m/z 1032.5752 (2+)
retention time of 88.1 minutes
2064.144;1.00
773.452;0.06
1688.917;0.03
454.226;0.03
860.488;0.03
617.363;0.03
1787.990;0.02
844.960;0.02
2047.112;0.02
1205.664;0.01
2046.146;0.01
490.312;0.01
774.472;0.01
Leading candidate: YLVLQGVSPAQLELVSYGK
Conf.: 0.90
Chemical formula: C96H154N22O28
Calculated mass: 2063.1303 Da
Precursor error: +2.7 ppm
Explained intensity: 17%
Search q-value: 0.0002
Stretches of unproven order: Y1-L2, L4-Q5, G6-V7, P9-V15, S16-K19
Labelled peaks: 454.226 y4; 617.363 b5; 773.452 b7; 844.960 y16++; 860.488 b8; 1688.917 y16; 1787.990 y17

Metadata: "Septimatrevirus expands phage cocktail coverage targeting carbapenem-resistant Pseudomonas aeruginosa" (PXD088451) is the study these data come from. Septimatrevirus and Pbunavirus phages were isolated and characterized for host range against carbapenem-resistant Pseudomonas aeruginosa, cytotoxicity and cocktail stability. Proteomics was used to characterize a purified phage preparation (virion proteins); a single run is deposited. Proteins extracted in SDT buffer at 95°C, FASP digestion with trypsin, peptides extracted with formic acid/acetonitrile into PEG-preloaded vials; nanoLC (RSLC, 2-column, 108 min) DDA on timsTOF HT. For digestion, trypsin was used. Spectrometer: timsTOF HT.